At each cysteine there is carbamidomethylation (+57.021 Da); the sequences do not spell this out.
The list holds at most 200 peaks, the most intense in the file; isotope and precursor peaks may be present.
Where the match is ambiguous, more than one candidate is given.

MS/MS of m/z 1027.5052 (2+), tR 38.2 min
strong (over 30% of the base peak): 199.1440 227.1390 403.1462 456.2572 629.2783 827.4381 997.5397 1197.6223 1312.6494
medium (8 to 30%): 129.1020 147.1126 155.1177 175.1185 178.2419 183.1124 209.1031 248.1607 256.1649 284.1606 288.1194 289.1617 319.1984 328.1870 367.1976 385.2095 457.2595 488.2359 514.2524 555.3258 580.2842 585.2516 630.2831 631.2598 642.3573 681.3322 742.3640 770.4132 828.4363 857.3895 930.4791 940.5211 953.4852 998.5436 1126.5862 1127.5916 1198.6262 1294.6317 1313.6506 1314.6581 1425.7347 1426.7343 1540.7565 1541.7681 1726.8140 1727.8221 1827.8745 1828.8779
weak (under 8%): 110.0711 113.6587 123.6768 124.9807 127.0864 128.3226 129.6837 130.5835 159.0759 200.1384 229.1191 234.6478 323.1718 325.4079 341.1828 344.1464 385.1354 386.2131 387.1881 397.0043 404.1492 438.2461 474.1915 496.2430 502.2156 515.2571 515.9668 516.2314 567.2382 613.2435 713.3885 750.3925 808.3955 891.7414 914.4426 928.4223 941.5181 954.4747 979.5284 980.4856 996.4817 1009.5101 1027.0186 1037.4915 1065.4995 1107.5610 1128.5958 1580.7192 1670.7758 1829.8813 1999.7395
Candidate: (+26)-TVTGEDIDAEGLGGASVHATK
P(correct): 0.85
Modified residues: an acetaldehyde adduct on the N-terminus; Calculated mass: 2052.9964 Da; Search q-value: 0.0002; Neutral mass: 2052.996 Da
Ions assigned: 147.1126 [y1+ +K] | 248.1607 [y2+ +T] | 319.1984 [y3+ +A] | 456.2572 [y4+ +H] | 555.3258 [y5+ +V] | 642.3573 [y6+ +S] | 713.3885 [y7+ +A] | 770.4132 [y8+ +G] | 827.4381 [y9+ +G] | 940.5211 [y10+ +L] | 997.5397 [y11+ +G] | 1126.5862 [y12+ +E] | 1197.6223 [y13+ +A] | 1312.6494 [y14+ +D] | 1425.7347 [y15+ +I] | 1540.7565 [y16+ +D] | 1726.8140 [y18+ +GE] | 1827.8745 [y19+ +T] | 914.4426 [y19++] | 227.1390 [b2+ +(+26)-TV] | 328.1870 [b3+ +T] | 385.2095 [b4+ +G] | 514.2524 [b5+ +E] | 629.2783 [b6+ +D] | 742.3640 [b7+ +I] | 857.3895 [b8+ +D] | 928.4223 [b9+ +A] | 129.1020 [y1-H2O+] | 438.2461 [y4-H2O+] | 979.5284 [y11-H2O+] | 1294.6317 [y14-H2O+] | 367.1976 [b4-H2O+] | 496.2430 [b5-H2O+] | 199.1440 [a2+] | 159.0759 [TG internal] | 209.1031 [HA internal] | 229.1191 [DI internal] | 288.1194 [TGE internal] | 344.1464 [DID internal] | 387.1881 [VTGE internal] | 403.1462 [TGED internal] | 110.0711 [immonium H] | 386.2131 [b4+ isotope] | 404.1492 [TGED internal isotope] | 457.2595 [y4+ isotope] | 515.2571 [b5+ isotope] | 630.2831 [b6+ isotope] | 828.4363 [y9+ isotope] | 941.5181 [y10+ isotope] | 998.5436 [y11+ isotope] | 1127.5916 [y12+ isotope] | 1128.5958 [y12+ 2nd isotope] | 1198.6262 [y13+ isotope] | 1313.6506 [y14+ isotope] | 1314.6581 [y14+ 2nd isotope] | 1426.7343 [y15+ isotope] | 1541.7681 [y16+ isotope] | 1727.8221 [y18+ isotope] | 1828.8779 [y19+ isotope] | 1829.8813 [y19+ 2nd isotope]

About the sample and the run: The sample analysed here came from Prevotella intermedia ATCC 25611 = DSM 20706. Sample details: strain: ATCC 25611; medium: brain-heart infusion and tryptic soy broth with hemin, vitamin K and cysteine; time: 24 h growth. Digestion of the proteins employed trypsin. The mass spectrometer was Orbitrap Fusion Lumos.